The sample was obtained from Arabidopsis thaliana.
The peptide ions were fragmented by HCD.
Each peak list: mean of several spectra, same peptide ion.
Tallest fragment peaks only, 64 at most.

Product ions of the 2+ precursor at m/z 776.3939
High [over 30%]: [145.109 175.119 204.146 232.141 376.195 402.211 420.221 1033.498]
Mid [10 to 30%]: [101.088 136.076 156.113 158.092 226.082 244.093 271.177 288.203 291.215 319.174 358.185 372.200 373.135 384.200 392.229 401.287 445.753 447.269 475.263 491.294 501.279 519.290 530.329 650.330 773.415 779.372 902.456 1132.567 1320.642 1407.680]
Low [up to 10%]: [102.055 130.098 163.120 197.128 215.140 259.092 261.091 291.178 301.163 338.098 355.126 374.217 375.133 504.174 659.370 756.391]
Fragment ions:
immonium E	102.055
tag ion	145.109
y1-NH3	158.092
y1	175.119
a1	204.146
int. EN-H2O	226.082
b1	232.141
int. EN	244.093
int. EE	259.092
int. ME	261.091
y2-NH3	271.177
y2	288.203
a2	291.178
b2-H2O	301.163
b2	319.174
int. ENE-H2O	355.126
int. ENE	373.135
int. MEN	375.133
a3	392.229
y3	401.287
b3-H2O	402.211
b3	420.221
a4	491.294
b4-H2O	501.279
int. MENE	504.174
b4	519.290
y4	530.329
b5	650.330
y5	659.370
y6-NH3	756.391
y6	773.415
b6	779.372
y7	902.456
y8	1033.498
y9	1132.567
y11	1320.642
ID: [+144.1021]-SSTVMENEEILR [99%]
Calculated mass: 1550.7732 Da; Cleavages seen: 11 of 11; Protein: Ferredoxin-dependent glutamate synthase 1, chloroplastic/mitochondrial (GLU1, Q9ZNZ7); Location: 543-554; Organism: Arabidopsis thaliana; Order not shown by the fragments: none